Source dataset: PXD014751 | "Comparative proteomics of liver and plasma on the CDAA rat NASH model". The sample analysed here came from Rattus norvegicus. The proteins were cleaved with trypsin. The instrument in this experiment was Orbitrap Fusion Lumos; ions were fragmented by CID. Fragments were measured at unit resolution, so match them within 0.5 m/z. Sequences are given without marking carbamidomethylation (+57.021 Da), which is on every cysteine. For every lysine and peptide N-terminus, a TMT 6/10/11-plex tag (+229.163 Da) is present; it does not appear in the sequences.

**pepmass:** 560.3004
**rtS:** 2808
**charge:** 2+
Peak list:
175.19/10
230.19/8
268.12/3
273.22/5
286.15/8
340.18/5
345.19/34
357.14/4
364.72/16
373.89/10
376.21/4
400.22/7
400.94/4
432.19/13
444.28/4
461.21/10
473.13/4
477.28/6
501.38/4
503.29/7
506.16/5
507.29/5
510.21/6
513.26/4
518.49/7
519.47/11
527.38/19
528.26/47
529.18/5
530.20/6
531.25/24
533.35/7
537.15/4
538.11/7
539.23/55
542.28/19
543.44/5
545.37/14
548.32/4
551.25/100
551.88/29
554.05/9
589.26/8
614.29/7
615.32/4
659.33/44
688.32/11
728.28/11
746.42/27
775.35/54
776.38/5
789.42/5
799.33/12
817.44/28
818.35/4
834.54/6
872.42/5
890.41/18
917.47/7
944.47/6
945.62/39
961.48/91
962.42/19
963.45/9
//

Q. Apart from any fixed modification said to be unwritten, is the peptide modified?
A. No, there is none to report.

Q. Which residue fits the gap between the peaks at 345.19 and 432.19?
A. The gap comes to 87.00. The residue that fits is serine (S), residue mass 87.03.

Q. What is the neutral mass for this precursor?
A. By the relation M = (m/z − 1.00728) × 2, M is 1118.586 Da.

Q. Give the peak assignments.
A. {"175.19": "y1 +R", "461.21": "y4 +SAQ", "589.26": "y5 +Q", "688.32": "y6 +V", "775.35": "y7 +S", "345.19": "b1 +D", "432.19": "b2 +S", "531.25": "b3 +V", "659.33": "b4 +Q", "746.42": "b5 +S", "817.44": "b6 +A", "945.62": "b7 +Q", "357.14": "y3-NH3", "444.28": "y4-NH3", "513.26": "b3-H2O", "728.28": "b5-H2O", "799.33": "b6-H2O", "503.29": "a3", "789.42": "a6", "917.47": "a7", "551.25": "parent-H2O++", "776.38": "y7 M+1", "818.35": "b6 M+1"}

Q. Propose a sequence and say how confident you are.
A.
- DSVQSAQR, 0.99

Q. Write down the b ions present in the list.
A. b1, b2, b3, b4, b5, b6 and b7.

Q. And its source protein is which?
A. Heterogeneous nuclear ribonucleoprotein L (Hnrnpl, F1LQ48), residues 236 to 243.

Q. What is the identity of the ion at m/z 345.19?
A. The ion b1 accounts for m/z 345.19: the first residue (D), charge 1+.